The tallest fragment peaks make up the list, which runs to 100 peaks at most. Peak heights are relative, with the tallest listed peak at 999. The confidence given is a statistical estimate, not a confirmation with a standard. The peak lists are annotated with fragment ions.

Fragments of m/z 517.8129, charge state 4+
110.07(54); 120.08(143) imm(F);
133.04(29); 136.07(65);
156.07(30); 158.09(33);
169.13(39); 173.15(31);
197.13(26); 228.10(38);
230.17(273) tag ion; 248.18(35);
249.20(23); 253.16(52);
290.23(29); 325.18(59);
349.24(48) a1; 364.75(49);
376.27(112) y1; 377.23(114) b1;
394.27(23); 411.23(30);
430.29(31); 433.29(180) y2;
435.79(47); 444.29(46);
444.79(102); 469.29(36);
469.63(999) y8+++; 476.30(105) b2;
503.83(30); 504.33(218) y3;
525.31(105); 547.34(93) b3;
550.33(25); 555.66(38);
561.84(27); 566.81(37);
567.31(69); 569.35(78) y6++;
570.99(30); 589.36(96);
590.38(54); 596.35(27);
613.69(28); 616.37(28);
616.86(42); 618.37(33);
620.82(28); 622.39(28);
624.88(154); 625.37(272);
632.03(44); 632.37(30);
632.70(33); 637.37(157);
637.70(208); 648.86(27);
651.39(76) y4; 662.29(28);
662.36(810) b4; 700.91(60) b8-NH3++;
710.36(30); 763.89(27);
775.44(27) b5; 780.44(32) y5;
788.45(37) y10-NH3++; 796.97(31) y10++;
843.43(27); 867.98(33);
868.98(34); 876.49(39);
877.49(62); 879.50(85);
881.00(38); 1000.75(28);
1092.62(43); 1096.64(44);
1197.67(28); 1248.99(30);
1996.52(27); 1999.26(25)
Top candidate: [TMT6plex]-FVADLRK[TMT6plex]EFAGK[TMT6plex]
Conf.: 0.99
Mods: a TMT 6/10/11-plex tag on the N-terminus, a TMT 6/10/11-plex tag on K7 and a TMT 6/10/11-plex tag on K12; Molecular formula: C88[13C]12H161N20[15N]3O23; Mass error: -10.8 ppm; Backbone bonds with an ion: 11 of 11; Protein: Phosphomannomutase 2 (Pmm2, Q9Z2M7); Protein positions: 153-164; Taxon: Mus musculus

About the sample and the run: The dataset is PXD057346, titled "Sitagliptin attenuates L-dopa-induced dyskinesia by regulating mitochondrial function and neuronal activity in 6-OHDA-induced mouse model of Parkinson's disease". Sample species: Mus musculus. Recorded for this sample: run type: fraction series; material: striatum; mixed conditions: vehicle + L-dopa and sitagliptin + L-dopa; fraction: fraction 01. Enzyme: trypsin. Acquisition details: instrument Orbitrap Exploris 240, fragmentation HCD.